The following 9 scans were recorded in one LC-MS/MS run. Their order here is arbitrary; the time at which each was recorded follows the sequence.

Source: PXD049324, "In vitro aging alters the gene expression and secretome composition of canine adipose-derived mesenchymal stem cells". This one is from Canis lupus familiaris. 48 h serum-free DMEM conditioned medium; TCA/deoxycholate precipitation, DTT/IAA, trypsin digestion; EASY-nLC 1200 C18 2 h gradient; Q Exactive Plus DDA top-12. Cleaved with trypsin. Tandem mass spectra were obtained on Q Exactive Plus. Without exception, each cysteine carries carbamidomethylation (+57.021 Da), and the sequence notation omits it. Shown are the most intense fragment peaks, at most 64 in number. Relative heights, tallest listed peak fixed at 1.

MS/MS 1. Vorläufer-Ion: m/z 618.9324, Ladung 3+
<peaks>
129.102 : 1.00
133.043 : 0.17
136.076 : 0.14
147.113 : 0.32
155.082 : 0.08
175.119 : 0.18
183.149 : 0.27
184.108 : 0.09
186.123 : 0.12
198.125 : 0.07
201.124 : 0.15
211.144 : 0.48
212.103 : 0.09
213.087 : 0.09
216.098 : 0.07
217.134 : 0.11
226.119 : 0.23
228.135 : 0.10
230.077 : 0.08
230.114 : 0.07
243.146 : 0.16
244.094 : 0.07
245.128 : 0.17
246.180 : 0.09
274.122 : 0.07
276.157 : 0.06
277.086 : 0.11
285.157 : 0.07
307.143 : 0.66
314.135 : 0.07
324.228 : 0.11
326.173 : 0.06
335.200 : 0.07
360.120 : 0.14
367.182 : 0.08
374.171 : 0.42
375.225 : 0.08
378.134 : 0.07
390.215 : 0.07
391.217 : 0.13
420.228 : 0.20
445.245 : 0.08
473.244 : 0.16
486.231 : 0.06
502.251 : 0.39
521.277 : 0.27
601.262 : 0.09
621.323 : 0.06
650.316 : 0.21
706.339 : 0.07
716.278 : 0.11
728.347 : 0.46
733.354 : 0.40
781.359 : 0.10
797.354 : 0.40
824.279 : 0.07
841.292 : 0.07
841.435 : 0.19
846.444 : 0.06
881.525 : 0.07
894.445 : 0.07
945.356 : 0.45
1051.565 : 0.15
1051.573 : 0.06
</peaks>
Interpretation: NKNEDDNDIM(+15.99)ETLCK (almost certain)
Assignments:
- 129.102: y1-H2O
- 133.043: C(cam) immonium
- 147.113: y1
- 226.119: b2-NH3
- 243.146: b2
- 307.143: y2
- 360.120: int(M(+15.99)ET-H2O)
- 378.134: int(M(+15.99)ET)
- 420.228: y3
- 486.231: b4
- 521.277: y4
- 601.262: b5
- 650.316: y5
- 716.278: b6
- 733.354: y6-CH4SO
- 797.354: y6
- 846.444: y7-CH4SO
- 945.356: b8
tR = 24.2 min

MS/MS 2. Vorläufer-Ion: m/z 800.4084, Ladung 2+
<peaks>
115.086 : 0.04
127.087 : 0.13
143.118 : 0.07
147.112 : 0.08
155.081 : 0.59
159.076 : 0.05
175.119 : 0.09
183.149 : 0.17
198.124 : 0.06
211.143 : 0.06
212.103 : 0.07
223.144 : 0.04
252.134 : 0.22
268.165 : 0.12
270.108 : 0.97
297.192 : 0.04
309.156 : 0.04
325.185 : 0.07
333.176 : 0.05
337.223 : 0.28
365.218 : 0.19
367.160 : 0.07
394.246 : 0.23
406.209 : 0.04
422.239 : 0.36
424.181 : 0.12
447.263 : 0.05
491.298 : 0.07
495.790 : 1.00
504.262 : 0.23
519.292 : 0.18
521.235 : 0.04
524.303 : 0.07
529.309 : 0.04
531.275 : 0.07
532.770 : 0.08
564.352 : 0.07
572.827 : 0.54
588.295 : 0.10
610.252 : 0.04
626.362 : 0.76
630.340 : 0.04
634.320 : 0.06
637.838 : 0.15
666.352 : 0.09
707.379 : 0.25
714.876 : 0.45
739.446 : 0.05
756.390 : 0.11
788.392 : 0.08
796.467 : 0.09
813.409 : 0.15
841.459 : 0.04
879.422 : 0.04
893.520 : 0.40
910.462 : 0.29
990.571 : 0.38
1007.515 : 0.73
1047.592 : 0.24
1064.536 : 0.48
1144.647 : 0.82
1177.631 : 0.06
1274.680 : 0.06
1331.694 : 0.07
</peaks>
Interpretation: GEPGDPGPPGLPGPSIR (almost certain)
Assignments:
- 159.076: a2
- 175.119: y1
- 252.134: int(PGP)
- 268.165: int(PGL)
- 270.108: int(PGD)
- 309.156: int(GPPG)
- 325.185: int(GLPG)
- 365.218: int(PPGL)
- 367.160: int(PGDP)
- 406.209: int(PGPPG)
- 422.239: int(PGLPG)
- 424.181: int(PGDPG)
- 447.263: y9^2
- 495.790: y10^2
- 519.292: int(PGPPGL)
- 521.235: int(PGDPGP)
- 524.303: y11^2
- 529.309: y5
- 572.827: y12^2
- 610.252: b7
- 626.362: y6
- 630.340: y13^2
- 707.379: y15^2
- 739.446: y7
- 796.467: y8
- 893.520: y9
- 990.571: y10
- 1047.592: y11
- 1144.647: y12
tR = 37.5 min

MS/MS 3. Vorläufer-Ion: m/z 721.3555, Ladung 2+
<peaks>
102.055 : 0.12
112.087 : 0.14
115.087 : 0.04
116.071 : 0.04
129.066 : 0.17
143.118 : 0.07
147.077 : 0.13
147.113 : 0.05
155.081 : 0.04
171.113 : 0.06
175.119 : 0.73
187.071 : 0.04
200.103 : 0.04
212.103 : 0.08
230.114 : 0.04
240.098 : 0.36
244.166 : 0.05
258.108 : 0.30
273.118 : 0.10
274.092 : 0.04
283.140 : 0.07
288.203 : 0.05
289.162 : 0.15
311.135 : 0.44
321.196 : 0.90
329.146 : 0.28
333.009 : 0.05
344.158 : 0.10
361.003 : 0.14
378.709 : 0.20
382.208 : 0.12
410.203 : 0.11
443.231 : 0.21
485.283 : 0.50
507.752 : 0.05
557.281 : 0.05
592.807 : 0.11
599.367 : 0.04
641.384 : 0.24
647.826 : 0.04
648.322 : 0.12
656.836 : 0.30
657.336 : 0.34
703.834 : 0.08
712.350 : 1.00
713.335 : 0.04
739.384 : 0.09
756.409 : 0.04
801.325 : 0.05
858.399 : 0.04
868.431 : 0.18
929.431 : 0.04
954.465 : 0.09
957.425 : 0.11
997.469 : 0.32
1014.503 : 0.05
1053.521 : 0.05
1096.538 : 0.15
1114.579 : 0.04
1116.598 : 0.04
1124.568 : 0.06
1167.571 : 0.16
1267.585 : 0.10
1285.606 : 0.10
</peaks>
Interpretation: EQAVEEDRPVGGR (almost certain)
Assignments:
- 102.055: a1
- 112.087: R-NH3 immonium
- 143.118: int(AV-CO)
- 171.113: int(AV)
- 175.119: y1
- 200.103: int(QA)
- 230.114: a2
- 240.098: b2-H2O
- 258.108: b2
- 289.162: y3
- 311.135: b3-H2O
- 321.196: y6^2
- 329.146: b3
- 378.709: y7^2
- 410.203: b4-H2O
- 443.231: y8^2
- 485.283: y5
- 507.752: y9^2
- 557.281: y10^2
- 592.807: y11^2
- 641.384: y6
- 647.826: y12-H2O^2
- 648.322: y12-NH3^2
- 656.836: y12^2
- 657.336: y12^2+i
- 712.350: p-H2O^2
- 739.384: y7-NH3
- 756.409: y7
- 801.325: b7
- 868.431: y8-NH3
- 929.431: a8
- 957.425: b8
- 997.469: y9-NH3
- 1014.503: y9
- 1096.538: y10-NH3
- 1167.571: y11-NH3
- 1267.585: b12
tR = 15.7 min

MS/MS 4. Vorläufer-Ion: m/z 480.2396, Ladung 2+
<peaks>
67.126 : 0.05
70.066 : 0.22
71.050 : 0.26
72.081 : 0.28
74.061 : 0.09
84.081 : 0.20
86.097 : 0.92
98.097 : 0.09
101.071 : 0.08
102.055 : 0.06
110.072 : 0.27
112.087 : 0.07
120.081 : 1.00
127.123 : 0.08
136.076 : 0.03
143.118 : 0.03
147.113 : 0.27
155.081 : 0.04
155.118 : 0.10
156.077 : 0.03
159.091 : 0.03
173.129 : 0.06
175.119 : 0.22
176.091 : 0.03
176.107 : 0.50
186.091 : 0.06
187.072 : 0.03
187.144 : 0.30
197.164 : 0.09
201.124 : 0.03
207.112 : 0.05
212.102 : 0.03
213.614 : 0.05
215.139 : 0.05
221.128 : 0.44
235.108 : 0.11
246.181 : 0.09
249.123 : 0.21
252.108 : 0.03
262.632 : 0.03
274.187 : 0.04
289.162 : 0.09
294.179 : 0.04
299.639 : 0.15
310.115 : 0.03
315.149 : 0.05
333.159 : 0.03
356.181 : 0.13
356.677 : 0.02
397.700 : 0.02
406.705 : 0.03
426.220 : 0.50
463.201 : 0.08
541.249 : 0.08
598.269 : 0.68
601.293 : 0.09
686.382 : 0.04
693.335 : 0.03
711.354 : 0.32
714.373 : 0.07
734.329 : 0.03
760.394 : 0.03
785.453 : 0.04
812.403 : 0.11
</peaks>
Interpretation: FTIGDHNR (almost certain)
Assignments:
- 74.061: T immonium
- 86.097: L/I immonium
- 110.072: H immonium
- 112.087: R-NH3 immonium
- 120.081: F immonium
- 175.119: y1
- 187.144: int(TI-CO)
- 215.139: int(TI)
- 221.128: a2
- 249.123: b2
- 252.108: int(HN)
- 289.162: y2
- 299.639: y5^2
- 310.115: int(GDH)
- 356.181: y6^2
- 397.700: y7-H2O^2
- 406.705: y7^2
- 426.220: y3
- 541.249: y4
- 598.269: y5
- 693.335: y6-H2O
- 711.354: y6
- 812.403: y7
tR = 19.0 min

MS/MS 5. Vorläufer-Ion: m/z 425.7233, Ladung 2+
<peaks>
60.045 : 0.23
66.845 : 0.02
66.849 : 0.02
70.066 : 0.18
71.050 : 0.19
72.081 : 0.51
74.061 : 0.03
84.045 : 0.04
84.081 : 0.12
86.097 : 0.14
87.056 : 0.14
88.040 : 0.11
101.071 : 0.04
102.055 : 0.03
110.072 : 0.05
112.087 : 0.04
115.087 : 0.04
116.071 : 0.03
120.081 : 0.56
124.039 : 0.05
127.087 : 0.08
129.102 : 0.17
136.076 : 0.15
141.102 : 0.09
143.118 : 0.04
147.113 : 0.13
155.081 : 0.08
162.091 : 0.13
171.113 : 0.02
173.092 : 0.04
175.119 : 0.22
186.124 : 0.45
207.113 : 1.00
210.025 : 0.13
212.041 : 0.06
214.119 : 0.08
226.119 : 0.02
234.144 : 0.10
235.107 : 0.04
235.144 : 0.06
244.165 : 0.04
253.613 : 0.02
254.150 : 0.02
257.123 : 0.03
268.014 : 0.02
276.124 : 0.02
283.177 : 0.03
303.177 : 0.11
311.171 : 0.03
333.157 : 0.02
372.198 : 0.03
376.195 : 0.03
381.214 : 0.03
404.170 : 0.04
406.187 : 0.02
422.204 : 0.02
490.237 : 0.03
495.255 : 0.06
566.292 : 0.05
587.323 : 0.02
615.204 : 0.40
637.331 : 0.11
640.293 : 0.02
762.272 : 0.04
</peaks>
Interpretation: NVAAGGFSK (almost certain)
Assignments:
- 60.045: S immonium
- 72.081: V immonium
- 84.081: K-NH3 immonium
- 87.056: a1
- 120.081: F immonium
- 129.102: y1-H2O
- 147.113: y1
- 186.124: a2
- 214.119: b2
- 234.144: y2
- 257.123: int(AAGG)
- 333.157: int(AGGF)
- 381.214: y3
- 495.255: y5
- 566.292: y6
- 637.331: y7
tR = 18.1 min

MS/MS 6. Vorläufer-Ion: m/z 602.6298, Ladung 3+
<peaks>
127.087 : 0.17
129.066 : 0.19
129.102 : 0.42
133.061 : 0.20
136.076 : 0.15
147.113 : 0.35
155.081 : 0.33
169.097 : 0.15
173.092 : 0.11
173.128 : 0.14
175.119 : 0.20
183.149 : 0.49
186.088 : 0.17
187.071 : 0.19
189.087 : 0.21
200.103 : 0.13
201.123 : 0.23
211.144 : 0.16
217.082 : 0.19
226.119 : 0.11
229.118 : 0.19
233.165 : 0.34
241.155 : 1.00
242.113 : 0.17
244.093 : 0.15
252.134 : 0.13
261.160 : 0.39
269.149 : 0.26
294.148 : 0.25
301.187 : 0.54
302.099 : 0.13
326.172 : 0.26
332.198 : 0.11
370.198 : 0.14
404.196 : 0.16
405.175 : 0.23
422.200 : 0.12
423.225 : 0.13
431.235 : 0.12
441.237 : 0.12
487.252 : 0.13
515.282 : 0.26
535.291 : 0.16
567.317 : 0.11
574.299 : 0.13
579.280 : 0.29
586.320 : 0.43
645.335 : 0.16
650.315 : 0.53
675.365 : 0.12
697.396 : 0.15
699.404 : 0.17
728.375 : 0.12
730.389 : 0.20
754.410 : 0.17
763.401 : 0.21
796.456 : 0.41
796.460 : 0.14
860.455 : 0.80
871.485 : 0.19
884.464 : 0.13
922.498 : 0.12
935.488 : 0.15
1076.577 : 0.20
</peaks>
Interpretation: IFAQDGEGQPIDIQM(+15.99)K (almost certain)
Assignments:
- 129.102: y1-H2O
- 147.113: y1
- 233.165: a2
- 244.093: int(GEG)
- 261.160: b2
- 294.148: y2
- 302.099: int(DGE)
- 326.172: int(PID)
- 332.198: b3
- 404.196: y3-H2O
- 535.291: y4
- 567.317: int(PIDIQ)
- 579.280: y10-NH3^2
- 586.320: y5-CH4SO
- 650.315: y5
- 699.404: y6-CH4SO
- 763.401: y6
- 796.456: y7-CH4SO
- 860.455: y7
Probably co-isolated: VGPPGPPGAPGPAGPLGEPGK [z=3] - y3 301.187, y5 487.252, b9 730.389, y8 754.410, b11 884.464, y10 922.498, y12 1076.577
tR = 36.2 min

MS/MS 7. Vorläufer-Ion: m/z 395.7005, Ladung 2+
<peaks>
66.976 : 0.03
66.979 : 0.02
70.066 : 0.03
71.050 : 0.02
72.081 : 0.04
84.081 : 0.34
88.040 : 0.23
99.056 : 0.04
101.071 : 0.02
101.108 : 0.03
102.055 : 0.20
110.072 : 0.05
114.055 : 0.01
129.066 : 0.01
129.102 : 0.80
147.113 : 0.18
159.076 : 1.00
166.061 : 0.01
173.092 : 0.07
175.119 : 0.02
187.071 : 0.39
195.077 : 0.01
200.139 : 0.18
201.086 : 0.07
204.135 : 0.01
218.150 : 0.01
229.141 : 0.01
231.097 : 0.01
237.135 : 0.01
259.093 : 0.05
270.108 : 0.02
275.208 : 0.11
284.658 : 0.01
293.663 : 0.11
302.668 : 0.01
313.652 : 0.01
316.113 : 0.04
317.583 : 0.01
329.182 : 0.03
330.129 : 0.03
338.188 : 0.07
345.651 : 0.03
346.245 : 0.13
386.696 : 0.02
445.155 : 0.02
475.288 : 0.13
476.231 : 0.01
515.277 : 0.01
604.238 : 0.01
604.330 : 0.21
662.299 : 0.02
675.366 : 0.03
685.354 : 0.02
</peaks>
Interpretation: DAEEAKK (almost certain)
Assignments:
- 84.081: K-NH3 immonium
- 88.040: a1
- 101.108: K immonium
- 102.055: E immonium
- 129.102: y1-H2O
- 147.113: y1
- 159.076: a2
- 173.092: int(AE-CO)
- 187.071: b2
- 200.139: int(AK)
- 201.086: int(AE)
- 229.141: y4-H2O^2
- 231.097: int(EE-CO)
- 259.093: int(EE)
- 275.208: y2
- 293.663: y5-H2O^2
- 302.668: y5^2
- 316.113: b3
- 329.182: y6-H2O^2
- 330.129: int(AEE)
- 338.188: y6^2
- 346.245: y3
- 386.696: p-H2O^2
- 445.155: b4
- 475.288: y4
- 604.330: y5
- 675.366: y6
tR = 10.4 min

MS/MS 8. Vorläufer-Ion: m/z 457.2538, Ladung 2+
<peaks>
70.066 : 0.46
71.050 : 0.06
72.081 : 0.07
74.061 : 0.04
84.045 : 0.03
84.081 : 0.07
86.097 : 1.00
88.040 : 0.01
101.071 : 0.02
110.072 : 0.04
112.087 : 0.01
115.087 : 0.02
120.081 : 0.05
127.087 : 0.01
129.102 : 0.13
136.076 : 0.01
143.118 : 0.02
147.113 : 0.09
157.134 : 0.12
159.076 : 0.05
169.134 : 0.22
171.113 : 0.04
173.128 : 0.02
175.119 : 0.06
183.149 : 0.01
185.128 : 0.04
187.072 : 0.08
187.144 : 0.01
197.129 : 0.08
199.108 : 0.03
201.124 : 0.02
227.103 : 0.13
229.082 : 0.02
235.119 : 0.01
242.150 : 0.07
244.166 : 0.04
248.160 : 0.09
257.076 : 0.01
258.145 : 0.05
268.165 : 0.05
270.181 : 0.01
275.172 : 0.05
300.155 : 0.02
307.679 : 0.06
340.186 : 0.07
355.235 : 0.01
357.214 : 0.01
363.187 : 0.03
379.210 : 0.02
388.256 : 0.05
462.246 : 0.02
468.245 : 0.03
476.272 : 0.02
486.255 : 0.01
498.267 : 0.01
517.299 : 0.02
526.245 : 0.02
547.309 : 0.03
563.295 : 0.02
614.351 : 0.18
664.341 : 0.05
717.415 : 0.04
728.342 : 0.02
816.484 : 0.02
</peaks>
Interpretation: ADIPEIQK (almost certain)
Assignments:
- 70.066: P immonium
- 84.045: E-H2O immonium
- 84.081: K-NH3 immonium
- 86.097: L/I immonium
- 88.040: D immonium
- 101.071: Q immonium
- 129.102: y1-H2O
- 147.113: y1
- 159.076: a2
- 187.072: b2
- 199.108: int(PE-CO)
- 227.103: int(PE)
- 242.150: int(IQ)
- 258.145: y2-NH3
- 275.172: y2
- 300.155: b3
- 307.679: y5^2
- 340.186: int(IPE)
- 388.256: y3
- 468.245: int(PEIQ)
- 517.299: y4
- 614.351: y5
tR = 26.1 min

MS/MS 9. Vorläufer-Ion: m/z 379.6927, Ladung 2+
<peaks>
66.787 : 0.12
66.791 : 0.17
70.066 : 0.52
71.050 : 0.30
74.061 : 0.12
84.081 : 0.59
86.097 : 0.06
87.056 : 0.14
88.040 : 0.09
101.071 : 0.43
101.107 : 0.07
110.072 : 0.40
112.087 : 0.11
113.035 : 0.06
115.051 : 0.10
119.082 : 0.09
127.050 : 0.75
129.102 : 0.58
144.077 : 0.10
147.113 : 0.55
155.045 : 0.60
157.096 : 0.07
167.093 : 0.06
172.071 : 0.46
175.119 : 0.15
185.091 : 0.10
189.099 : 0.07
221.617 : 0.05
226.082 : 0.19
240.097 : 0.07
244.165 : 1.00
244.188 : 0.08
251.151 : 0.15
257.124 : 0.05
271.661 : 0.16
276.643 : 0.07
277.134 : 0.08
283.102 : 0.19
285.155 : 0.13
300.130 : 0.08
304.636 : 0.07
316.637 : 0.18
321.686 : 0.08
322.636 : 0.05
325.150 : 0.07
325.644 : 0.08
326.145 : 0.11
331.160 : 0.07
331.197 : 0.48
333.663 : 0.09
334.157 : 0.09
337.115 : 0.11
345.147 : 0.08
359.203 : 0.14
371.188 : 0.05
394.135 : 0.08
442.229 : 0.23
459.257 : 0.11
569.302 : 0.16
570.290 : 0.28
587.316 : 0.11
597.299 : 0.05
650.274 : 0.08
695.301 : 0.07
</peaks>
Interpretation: GNQQSPK (almost certain)
Assignments:
- 70.066: P immonium
- 84.081: K-NH3 immonium
- 87.056: N immonium
- 101.071: Q immonium
- 101.107: K immonium
- 129.102: y1-H2O
- 144.077: a2
- 147.113: y1
- 155.045: b2-NH3
- 157.096: int(SP-CO)
- 172.071: b2
- 185.091: int(SP)
- 221.617: y4-NH3^2
- 244.165: y2
- 257.124: int(QQ)
- 283.102: b3-NH3
- 285.155: y5-H2O^2
- 300.130: b3
- 331.197: y3
- 442.229: y4-NH3
- 459.257: y4
- 569.302: y5-H2O
- 570.290: y5-NH3
- 587.316: y5
tR = 11.4 min